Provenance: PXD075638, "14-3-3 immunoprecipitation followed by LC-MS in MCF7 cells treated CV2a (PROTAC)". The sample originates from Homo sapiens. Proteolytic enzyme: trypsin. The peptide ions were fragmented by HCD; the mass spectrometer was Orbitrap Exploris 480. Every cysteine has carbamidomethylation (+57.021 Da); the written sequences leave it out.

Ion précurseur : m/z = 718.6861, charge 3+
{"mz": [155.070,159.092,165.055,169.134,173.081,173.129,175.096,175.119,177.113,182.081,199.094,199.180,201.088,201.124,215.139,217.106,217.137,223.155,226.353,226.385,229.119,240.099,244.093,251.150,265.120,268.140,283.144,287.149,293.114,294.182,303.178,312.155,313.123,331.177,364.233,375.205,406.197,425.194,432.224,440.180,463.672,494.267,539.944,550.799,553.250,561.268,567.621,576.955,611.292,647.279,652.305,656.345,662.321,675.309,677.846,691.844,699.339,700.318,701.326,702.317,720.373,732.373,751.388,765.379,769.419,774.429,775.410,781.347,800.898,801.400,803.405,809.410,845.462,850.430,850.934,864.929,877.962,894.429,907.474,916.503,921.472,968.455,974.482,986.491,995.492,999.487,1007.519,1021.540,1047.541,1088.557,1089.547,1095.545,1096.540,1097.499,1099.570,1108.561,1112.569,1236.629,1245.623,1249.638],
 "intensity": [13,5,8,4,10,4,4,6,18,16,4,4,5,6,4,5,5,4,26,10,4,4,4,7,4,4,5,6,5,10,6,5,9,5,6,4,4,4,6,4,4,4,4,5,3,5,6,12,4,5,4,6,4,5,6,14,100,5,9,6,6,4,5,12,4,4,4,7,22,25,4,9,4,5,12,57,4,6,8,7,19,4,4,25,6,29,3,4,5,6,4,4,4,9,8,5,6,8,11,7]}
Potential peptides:
1) (pyro)-QRPSAEELLTHHFAQLMY (confidence 0.99)
Chemical formula: C97H144N26O28S
Mass error: +0.0 ppm
Intensity explained: 25%
Organism: Homo sapiens
Observed mass: 2153.036 Da
Peak identities: 182.081: y1 +Y, 313.123: y2 +M, 268.140: b2 +(pyro)-QR, 652.305: b6, 781.347: b7 +E, 894.429: b8 +L, 1007.519: b9 +L, 1108.561: b10 +T, 1245.623: b11 +H, 691.844: b12++ +H, 765.379: b13++ +F, 800.898: b14++ +A, 864.929: b15++ +Q, 921.472: b16++ +L, 801.400: b14++ 13C